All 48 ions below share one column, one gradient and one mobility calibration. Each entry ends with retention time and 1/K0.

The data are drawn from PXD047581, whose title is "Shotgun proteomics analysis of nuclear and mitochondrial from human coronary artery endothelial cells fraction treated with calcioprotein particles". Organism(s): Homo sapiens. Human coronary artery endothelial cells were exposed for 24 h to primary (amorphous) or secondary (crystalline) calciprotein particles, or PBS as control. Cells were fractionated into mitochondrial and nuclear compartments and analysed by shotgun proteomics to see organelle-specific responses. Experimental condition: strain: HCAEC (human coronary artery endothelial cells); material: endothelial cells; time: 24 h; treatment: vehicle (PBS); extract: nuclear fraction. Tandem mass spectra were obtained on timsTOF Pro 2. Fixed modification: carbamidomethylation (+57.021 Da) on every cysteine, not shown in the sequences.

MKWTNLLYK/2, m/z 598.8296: 29.0 min, 1/K0 0.920
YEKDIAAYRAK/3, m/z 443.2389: 9.0 min, 1/K0 0.758
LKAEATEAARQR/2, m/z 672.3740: 7.5 min, 1/K0 1.014
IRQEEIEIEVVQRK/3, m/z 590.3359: 19.6 min, 1/K0 0.871
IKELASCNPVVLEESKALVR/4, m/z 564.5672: 30.7 min, 1/K0 0.836
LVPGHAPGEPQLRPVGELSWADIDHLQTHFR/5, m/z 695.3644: 40.8 min, 1/K0 0.952
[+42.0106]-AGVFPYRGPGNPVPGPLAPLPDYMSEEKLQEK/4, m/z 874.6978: 48.2 min, 1/K0 1.101
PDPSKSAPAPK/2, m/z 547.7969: 7.7 min, 1/K0 0.877
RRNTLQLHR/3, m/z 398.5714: 7.3 min, 1/K0 0.781
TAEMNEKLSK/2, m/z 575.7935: 8.3 min, 1/K0 0.903
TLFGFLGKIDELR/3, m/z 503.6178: 47.0 min, 1/K0 0.825
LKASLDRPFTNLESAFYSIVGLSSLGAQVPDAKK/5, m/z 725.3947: 51.6 min, 1/K0 0.956
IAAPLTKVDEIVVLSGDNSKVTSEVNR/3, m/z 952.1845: 39.0 min, 1/K0 1.146
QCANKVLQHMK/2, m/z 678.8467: 8.4 min, 1/K0 1.015
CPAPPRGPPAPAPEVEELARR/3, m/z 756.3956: 24.3 min, 1/K0 1.002
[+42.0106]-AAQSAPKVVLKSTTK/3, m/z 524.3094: 15.9 min, 1/K0 0.818
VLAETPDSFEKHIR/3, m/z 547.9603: 19.5 min, 1/K0 0.832
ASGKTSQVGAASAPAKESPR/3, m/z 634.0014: 7.9 min, 1/K0 0.980
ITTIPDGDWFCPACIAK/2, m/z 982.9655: 45.5 min, 1/K0 1.153
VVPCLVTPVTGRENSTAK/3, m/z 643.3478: 23.5 min, 1/K0 0.907
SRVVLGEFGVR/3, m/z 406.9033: 23.5 min, 1/K0 0.771
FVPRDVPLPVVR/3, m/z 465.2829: 32.5 min, 1/K0 0.793
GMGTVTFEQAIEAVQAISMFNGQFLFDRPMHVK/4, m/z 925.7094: 53.8 min, 1/K0 1.061
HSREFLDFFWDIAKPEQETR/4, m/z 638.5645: 45.4 min, 1/K0 0.914
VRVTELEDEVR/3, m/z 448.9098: 19.9 min, 1/K0 0.766
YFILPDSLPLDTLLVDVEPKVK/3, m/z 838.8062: 53.3 min, 1/K0 1.103
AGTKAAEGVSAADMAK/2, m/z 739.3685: 10.6 min, 1/K0 1.011
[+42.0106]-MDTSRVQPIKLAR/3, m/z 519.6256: 25.6 min, 1/K0 0.846
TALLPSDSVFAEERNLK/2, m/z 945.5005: 34.6 min, 1/K0 1.190
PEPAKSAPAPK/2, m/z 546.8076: 7.4 min, 1/K0 0.891
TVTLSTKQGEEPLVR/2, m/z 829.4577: 19.0 min, 1/K0 1.102
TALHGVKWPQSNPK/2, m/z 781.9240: 13.8 min, 1/K0 1.044
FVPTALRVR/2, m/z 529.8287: 19.7 min, 1/K0 0.909
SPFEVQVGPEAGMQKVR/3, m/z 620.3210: 27.5 min, 1/K0 0.920
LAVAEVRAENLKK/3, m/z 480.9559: 13.7 min, 1/K0 0.785
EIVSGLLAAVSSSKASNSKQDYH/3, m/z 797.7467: 32.9 min, 1/K0 1.007
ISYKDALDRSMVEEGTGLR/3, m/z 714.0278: 29.5 min, 1/K0 0.891
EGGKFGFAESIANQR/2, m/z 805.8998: 23.0 min, 1/K0 1.039
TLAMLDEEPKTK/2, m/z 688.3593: 18.7 min, 1/K0 1.008
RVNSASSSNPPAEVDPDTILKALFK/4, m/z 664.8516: 48.4 min, 1/K0 0.889
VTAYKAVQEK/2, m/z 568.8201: 8.3 min, 1/K0 0.931
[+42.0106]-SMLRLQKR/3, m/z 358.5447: 14.6 min, 1/K0 0.690
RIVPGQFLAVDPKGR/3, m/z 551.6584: 24.8 min, 1/K0 0.917
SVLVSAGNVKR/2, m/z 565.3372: 11.2 min, 1/K0 0.915
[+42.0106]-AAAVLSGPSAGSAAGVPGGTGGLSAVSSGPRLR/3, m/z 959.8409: 41.9 min, 1/K0 1.234
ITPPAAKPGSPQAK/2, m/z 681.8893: 9.7 min, 1/K0 1.000
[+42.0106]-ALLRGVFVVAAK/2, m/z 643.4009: 48.3 min, 1/K0 0.955
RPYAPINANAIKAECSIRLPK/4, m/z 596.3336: 27.1 min, 1/K0 0.937